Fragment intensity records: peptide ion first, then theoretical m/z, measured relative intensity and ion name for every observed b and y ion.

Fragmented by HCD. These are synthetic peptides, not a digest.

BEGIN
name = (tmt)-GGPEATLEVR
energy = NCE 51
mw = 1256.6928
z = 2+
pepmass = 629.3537
175.1190, 100 <y1>
274.1874, 63 <y2>
287.1917, 26 <b1>
344.2131, 47 <b2>
403.2299, 3 <y3>
441.2659, 5 <b3>
516.3140, 3 <y4>
570.3085, 96 <b4>
617.3617, 2 <y5>
641.3456, 53 <b5>
688.3988, 7 <y6>
742.3933, 24 <b6>
817.4414, 2 <y7>
855.4774, 2 <b7>
914.4942, 1 <y8>
END

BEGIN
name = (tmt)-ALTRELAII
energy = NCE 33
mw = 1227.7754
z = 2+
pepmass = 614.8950
132.1019, 3 <y1>
245.1860, 9 <y2>
301.2073, 7 <b1>
336.2237, 5 <b4(2+)>
400.7450, 10 <b5(2+)>
414.2914, 4 <b2>
457.2870, 6 <b6(2+)>
492.8056, 32 <b7(2+)>
515.3391, 2 <b3>
549.3477, 66 <b8(2+)>
558.3497, 100 <y5>
714.4509, 1 <y6>
815.4985, 3 <y7>
913.5668, 1 <b6>
928.5826, 4 <y8>
984.6039, 5 <b7>
1097.6880, 2 <b8>
END

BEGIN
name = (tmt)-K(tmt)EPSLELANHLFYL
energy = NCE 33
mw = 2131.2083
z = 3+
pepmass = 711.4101
295.1652, 5 <y2>
358.7390, 6 <b2(2+)>
450.7814, 1 <b4(2+)>
507.3234, 2 <b5(2+)>
571.8447, 11 <b6(2+)>
628.3867, 12 <b7(2+)>
663.9053, 31 <b8(2+)>
692.3766, 1 <y5>
716.4707, 1 <b2>
720.9268, 100 <b9(2+)>
789.4562, 14 <b10(2+)>
845.9982, 2 <b11(2+)>
1440.8462, 1 <b9>
END

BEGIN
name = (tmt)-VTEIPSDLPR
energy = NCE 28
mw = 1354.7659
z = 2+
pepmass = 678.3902
175.1190, 8 <y1>
272.1717, 10 <y2>
329.2386, 25 <b1>
385.2558, 100 <y3>
430.2863, 5 <b2>
559.3289, 15 <b3>
672.4130, 17 <b4>
684.3675, 9 <y6>
797.4516, 6 <y7>
926.4942, 2 <y8>
971.5247, 30 <b7>
1027.5419, 10 <y9>
1084.6088, 6 <b8>
END

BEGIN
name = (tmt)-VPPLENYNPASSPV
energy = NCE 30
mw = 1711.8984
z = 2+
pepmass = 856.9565
215.1390, 100 <y2>
302.1711, 15 <y3>
329.2386, 23 <b1>
389.2031, 1 <y4>
426.2914, 2 <b2>
557.2930, 14 <y6>
636.4282, 17 <b4>
765.4708, 15 <b5>
879.5137, 21 <b6>
1042.5770, 18 <b7>
1156.6200, 55 <b8>
1324.7098, 9 <b10>
1384.6743, 2 <y13>
1411.7419, 7 <b11>
1498.7739, 8 <b12>
END

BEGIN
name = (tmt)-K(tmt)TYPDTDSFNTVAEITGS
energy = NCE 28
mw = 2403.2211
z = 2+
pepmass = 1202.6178
264.1190, 4 <y3>
377.2031, 2 <y4>
506.2457, 2 <y5>
577.2828, 3 <y6>
587.4281, 4 <b1>
676.3512, 1 <y7>
688.4758, 2 <b2>
757.4006, 5 <b9(2+)>
814.4221, 13 <b10(2+)>
851.5391, 8 <b3>
864.9459, 32 <b11(2+)>
914.4801, 44 <b12(2+)>
949.9987, 49 <b13(2+)>
1014.5200, 100 <b14(2+)>
1063.6188, 10 <b5>
1071.0620, 48 <b15(2+)>
1121.5858, 27 <b16(2+)>
1125.5422, 1 <y11>
1150.0966, 6 <b17(2+)>
1164.6665, 1 <b6>
1279.6935, 8 <b7>
1366.7255, 1 <b8>
1513.7938, 2 <b9>
1553.6965, 1 <y15>
1627.8368, 1 <b10>
1827.9529, 1 <b12>
END

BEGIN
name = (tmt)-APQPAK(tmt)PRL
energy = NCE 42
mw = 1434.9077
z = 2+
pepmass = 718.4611
301.2073, 100 <b1>
385.2558, 14 <y3>
398.2601, 7 <b2>
455.8054, 9 <y6(2+)>
519.8347, 4 <y7(2+)>
526.3369, 26 <b6(2+)>
568.3611, 23 <y8(2+)>
652.9138, 2 <b8(2+)>
694.4086, 4 <b5>
742.5137, 3 <y4>
813.5508, 3 <y5>
910.6036, 39 <y6>
1038.6621, 6 <y7>
1135.7148, 81 <y8>
END

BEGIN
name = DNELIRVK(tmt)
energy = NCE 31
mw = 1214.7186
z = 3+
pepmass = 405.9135
230.0771, 10 <b2>
316.2263, 32 <y3(2+)>
359.1198, 3 <b3>
372.7683, 100 <y4(2+)>
376.2757, 15 <y1>
429.3103, 45 <y5(2+)>
475.3441, 10 <y2>
493.8316, 55 <y6(2+)>
550.8531, 6 <y7(2+)>
END

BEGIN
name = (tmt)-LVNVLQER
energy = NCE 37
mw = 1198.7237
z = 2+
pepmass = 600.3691
175.1190, 100 <y1>
304.1616, 7 <y2>
343.2543, 42 <b1>
432.2201, 3 <y3>
442.3227, 20 <b2>
545.3042, 10 <y4>
556.3656, 71 <b3>
655.4340, 84 <b4>
758.4155, 36 <y6>
768.5181, 49 <b5>
857.4839, 63 <y7>
896.5767, 21 <b6>
1025.6193, 34 <b7>
END

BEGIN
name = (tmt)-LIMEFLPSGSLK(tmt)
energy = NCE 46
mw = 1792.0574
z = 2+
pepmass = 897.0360
343.2543, 100 <b1>
376.2757, 30 <y1>
456.3383, 61 <b2>
489.3598, 9 <y2>
576.3918, 5 <y3>
587.3788, 36 <b3>
633.4133, 8 <y4>
716.4214, 56 <b4>
720.4453, 6 <y5>
817.4981, 22 <y6>
863.4898, 14 <b5>
930.5822, 2 <y7>
976.5739, 2 <b6>
END

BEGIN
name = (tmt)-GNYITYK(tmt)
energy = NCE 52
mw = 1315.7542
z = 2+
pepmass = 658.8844
287.1917, 51 <b1>
376.2757, 27 <y1>
401.2346, 100 <b2>
539.3391, 9 <y2>
564.2979, 40 <b3>
640.3867, 7 <y3>
677.3820, 8 <b4>
753.4708, 1 <y4>
778.4297, 2 <b5>
END

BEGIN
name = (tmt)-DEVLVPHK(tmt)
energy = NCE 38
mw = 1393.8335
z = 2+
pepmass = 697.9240
345.1971, 24 <b1>
376.2757, 47 <y1>
474.2397, 37 <b2>
513.3347, 21 <y2>
573.3082, 46 <b3>
610.3874, 100 <y3>
686.3922, 77 <b4>
709.4558, 10 <y4>
785.4606, 45 <b5>
822.5399, 5 <y5>
882.5134, 1 <b6>
921.6083, 2 <y6>
1050.6509, 2 <y7>
END

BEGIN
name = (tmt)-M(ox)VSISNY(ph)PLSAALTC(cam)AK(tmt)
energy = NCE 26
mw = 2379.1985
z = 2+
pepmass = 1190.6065
376.2757, 100 <y1>
377.2056, 29 <b1>
447.3128, 32 <y2>
476.2740, 66 <b2>
563.3060, 27 <b3>
607.3435, 32 <y3>
676.3901, 89 <b4>
708.3912, 62 <y4>
763.4221, 29 <b5>
821.4752, 30 <y5>
877.4651, 30 <b6>
892.5123, 46 <y6>
963.5494, 21 <y7>
1050.5815, 27 <y8>
1120.4948, 60 <b7>
1260.7184, 88 <y10>
1617.7909, 20 <y12>
1672.8219, 20 <b13>
1704.8230, 73 <y13>
1817.9070, 22 <y14>
1904.9391, 22 <y15>
END

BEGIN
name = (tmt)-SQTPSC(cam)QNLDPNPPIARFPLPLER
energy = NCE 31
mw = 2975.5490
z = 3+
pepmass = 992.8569
175.1190, 3 <y1>
445.2608, 2 <b2>
546.3085, 5 <b3>
703.4194, 5 <y12(2+)>
724.4352, 2 <y6>
730.3933, 1 <b5>
808.9672, 100 <y14(2+)>
871.5036, 1 <y7>
890.4240, 1 <b6>
1018.4825, 1 <b7>
1132.5254, 1 <b8>
1216.1312, 4 <y21(2+)>
1232.1362, 1 <b20(2+)>
1245.6095, 1 <b9>
1266.6550, 1 <y22(2+)>
1330.6843, 1 <y23(2+)>
1360.6365, 32 <b10>
1401.7260, 2 <b23(2+)>
1571.7322, 1 <b12>
1616.9271, 2 <y14>
END